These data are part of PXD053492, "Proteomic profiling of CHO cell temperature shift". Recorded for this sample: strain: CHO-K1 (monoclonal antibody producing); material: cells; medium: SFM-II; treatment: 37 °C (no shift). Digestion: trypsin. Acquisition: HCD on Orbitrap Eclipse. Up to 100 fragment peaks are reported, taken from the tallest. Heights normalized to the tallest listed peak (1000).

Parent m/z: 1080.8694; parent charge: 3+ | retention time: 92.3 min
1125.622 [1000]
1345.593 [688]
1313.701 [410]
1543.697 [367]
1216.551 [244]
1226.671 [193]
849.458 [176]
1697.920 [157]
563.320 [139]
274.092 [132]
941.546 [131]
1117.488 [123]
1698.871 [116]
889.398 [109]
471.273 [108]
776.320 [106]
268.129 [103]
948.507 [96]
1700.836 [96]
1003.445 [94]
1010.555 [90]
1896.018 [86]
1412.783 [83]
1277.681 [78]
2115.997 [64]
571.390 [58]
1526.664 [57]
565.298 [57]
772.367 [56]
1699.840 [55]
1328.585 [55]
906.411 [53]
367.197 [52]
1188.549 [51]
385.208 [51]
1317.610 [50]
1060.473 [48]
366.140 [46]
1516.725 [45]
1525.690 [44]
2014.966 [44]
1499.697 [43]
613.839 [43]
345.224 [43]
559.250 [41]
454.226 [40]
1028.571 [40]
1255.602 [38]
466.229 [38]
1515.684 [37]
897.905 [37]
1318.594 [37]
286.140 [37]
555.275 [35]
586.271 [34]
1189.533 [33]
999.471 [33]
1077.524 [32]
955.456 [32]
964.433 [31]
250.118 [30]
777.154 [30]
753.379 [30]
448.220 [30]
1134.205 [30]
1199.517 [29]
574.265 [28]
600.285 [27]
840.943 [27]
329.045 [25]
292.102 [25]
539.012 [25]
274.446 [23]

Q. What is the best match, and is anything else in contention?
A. RDTSNSDINGGVEPTPSTVSTPSPSADLLGLR
Estimated confidence: 0.99

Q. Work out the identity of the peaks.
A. y3 = 345.22; y5 = 571.39; y9 = 941.55; y9(2+) = 471.27; y10 = 1028.57; y11 = 1125.62; y11(2+) = 563.32; y12 = 1226.67; y12(2+) = 613.84; y13 = 1313.70; y14 = 1412.78; y17 = 1697.92; y17(2+) = 849.46; y19 = 1896.02; y19(2+) = 948.51; b5 = 574.27; b7 = 776.32; b8 = 889.40; b9 = 1003.45; b10 = 1060.47; b11 = 1117.49; b11(2+) = 559.25; b12 = 1216.55; b13 = 1345.59; b15 = 1543.70; b15(2+) = 772.37; b20 = 2014.97; b21 = 2116.00; y10-H2O = 1010.56; y17-NH3(2+) = 840.94; b12-NH3 = 1199.52; b13-NH3 = 1328.59; b15-H2O = 1525.69; b15-NH3 = 1526.66; b18-NH3(2+) = 906.41; b19-H2O(2+) = 955.46; b20-NH3(2+) = 999.47; a13 = 1317.61; int GVE-H2O = 268.13; int GVE = 286.14; int PSTV = 385.21

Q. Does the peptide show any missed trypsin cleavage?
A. 1, namely after R1.

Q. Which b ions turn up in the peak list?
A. b5, b7, b8, b9, b10, b11, b12, b13, b15, b20 and b21.